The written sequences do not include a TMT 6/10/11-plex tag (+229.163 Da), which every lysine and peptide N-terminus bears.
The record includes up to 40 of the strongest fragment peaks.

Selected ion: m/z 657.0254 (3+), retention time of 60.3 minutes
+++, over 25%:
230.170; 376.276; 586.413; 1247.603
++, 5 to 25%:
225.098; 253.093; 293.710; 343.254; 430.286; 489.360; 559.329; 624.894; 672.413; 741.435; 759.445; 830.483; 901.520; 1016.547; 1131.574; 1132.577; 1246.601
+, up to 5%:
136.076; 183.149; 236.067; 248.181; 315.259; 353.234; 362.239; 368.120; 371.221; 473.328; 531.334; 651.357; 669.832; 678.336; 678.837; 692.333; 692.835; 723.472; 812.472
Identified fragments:
y(1): 376.276
y(2): 489.360
y(3): 586.413
y(3)(2+): 293.710
y(4): 723.472
y(4)(2+): 362.239
b(1): 343.254
b(2): 430.286
b(3): 559.329
b(4): 672.413
b(5): 759.445
b(6): 830.483
b(7): 901.520
b(8): 1016.547
b(9): 1131.574
b(10): 1246.601
b(11)(2+): 692.333
b(5)-H2O: 741.435
b(6)-H2O: 812.472
a(1): 315.259
a(3): 531.334
prec-NH3(3+): 651.357
internal-DH-CO: 225.098
internal-DH: 253.093
internal-DDH: 368.120
intact tag: 230.170
b(11)(2+) M+1: 692.835
b(9) M+1: 1132.577
b(10) M+1: 1247.603
Candidate sequences: {"LSELSAADDDHPLK": "confident, 99%"}
Modifications: only the fixed ones
Elemental formula: C80[13C]8H143N19[15N]2O29
Share of listed intensity explained: 91%
Backbone bonds with an ion: 13 of 13
Organism: Drosophila melanogaster
Neutral mass: 1968.054 Da
Residues the ladder does not order: none

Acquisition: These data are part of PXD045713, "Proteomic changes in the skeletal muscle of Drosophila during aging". Taxonomy: Drosophila melanogaster. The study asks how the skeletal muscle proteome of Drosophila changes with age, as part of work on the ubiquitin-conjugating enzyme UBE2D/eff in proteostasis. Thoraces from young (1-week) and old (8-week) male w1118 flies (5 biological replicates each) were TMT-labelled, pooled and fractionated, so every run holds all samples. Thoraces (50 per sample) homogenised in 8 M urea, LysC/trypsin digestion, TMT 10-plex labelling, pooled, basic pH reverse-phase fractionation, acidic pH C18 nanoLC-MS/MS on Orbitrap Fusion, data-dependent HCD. Conditions of this sample: run type: fraction series; strain: w1118; material: thorax (skeletal muscle), male; mixed conditions: age 1 week and 8 weeks; fraction: 12. For digestion, trypsin was used. The instrument was Orbitrap Fusion, and the fragmentation method was HCD.